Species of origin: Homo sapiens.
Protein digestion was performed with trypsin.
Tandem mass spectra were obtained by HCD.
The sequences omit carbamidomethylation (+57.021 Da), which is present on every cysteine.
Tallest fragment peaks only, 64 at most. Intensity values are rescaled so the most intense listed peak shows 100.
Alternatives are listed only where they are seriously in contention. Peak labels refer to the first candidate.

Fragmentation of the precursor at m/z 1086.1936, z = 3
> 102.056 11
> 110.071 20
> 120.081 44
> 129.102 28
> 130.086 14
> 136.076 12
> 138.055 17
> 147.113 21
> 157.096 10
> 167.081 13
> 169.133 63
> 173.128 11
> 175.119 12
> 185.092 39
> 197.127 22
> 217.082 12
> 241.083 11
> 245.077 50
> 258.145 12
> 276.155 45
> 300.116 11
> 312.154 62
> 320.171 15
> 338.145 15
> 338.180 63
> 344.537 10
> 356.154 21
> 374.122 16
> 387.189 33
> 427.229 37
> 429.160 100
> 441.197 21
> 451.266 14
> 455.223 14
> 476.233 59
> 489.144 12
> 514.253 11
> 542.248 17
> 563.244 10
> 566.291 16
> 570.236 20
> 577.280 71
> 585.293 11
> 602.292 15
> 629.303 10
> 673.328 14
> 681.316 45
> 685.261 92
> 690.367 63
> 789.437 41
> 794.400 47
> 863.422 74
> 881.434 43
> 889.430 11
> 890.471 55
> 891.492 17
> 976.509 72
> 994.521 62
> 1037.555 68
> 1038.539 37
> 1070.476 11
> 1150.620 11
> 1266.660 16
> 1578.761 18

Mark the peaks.
y1+ +K: 147.113
y2+ +E: 276.155
y4+ +AE: 476.233
y5+ +T: 577.280
y6+ +L: 690.367
y7+ +V: 789.437
y8+ +T: 890.471
y9+ +F: 1037.555
y10+ +I: 1150.620
y14+: 1578.761
b3+ +ISH: 338.180
b4+ +L: 451.266
b5+ +N(deam): 566.291
b6+ +D: 681.316
b7+ +L: 794.400
b8+ +S: 881.434
b9+ +I: 994.521
y1-H2O+: 129.102
y1-NH3+: 130.086
y2-H2O+: 258.145
y3-H2O+: 387.189
y6-NH3+: 673.328
b3-H2O+: 320.171
b8-H2O+: 863.422
b9-H2O+: 976.509
a2+: 173.128
PS-CO internal: 157.096
PS-H2O internal: 167.081
PV-CO internal: 169.133
PS internal: 185.092
PV internal: 197.127
SE internal: 217.082
DE internal: 245.077
DPS internal: 300.116
PVD internal: 312.154
EDPS internal: 429.160
PVDE internal: 441.197
DEED internal: 489.144
PVDEE internal: 570.236
PVDEED internal: 685.261
immonium E: 102.056
immonium H: 110.071
immonium F: 120.081

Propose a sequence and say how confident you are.
- ISHLN(deam)DLSIPVDEEDPSEDIFTVLTAEEK	almost certain, 99%

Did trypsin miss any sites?
Missed cleavages: none.

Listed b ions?
b3, b4, b5, b6, b7, b8 and b9.